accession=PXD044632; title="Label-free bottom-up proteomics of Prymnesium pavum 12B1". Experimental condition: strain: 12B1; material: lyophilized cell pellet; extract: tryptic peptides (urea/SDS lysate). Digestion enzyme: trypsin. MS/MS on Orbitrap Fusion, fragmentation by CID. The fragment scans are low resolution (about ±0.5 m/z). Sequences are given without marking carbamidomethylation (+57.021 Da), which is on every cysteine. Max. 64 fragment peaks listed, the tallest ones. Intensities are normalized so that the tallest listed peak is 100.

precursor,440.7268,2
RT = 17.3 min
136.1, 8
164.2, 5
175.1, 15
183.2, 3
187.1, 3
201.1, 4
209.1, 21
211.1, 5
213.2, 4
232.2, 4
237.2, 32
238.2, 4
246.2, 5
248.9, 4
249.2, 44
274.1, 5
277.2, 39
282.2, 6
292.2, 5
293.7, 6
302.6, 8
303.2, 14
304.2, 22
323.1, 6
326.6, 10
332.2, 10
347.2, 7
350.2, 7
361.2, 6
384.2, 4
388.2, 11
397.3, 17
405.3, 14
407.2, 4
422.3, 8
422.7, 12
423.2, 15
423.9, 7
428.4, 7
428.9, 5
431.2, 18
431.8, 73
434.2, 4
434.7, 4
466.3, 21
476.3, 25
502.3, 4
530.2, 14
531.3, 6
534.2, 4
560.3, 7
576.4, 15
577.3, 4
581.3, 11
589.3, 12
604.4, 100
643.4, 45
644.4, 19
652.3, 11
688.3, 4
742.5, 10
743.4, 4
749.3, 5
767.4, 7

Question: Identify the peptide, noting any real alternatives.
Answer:
1. LYQETAR, 99%

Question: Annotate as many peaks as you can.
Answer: 175.1 is y1 +R, 246.2 is y2 +A, 347.2 is y3 +T, 476.3 is y4 +E, 604.4 is y5 +Q, 302.6 is y5++, 767.4 is y6 +Y, 384.2 is y6++, 277.2 is b2 +LY, 405.3 is b3 +Q, 534.2 is b4 +E, 388.2 is b3-NH3, 688.3 is b6-H2O, 249.2 is a2, 431.8 is prec-H2O++, 136.1 is imm. Y

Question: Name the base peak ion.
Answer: That peak, m/z 604.4, is y5: the last 5 residues (QETAR), charge 1+.

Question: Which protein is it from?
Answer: Amidase domain-containing protein (AB1Y20_001665, A0AB34KBI7), residues 69 to 75.

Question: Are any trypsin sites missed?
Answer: No, none.

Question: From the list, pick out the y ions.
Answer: y1, y2, y3, y4, y5 and y6.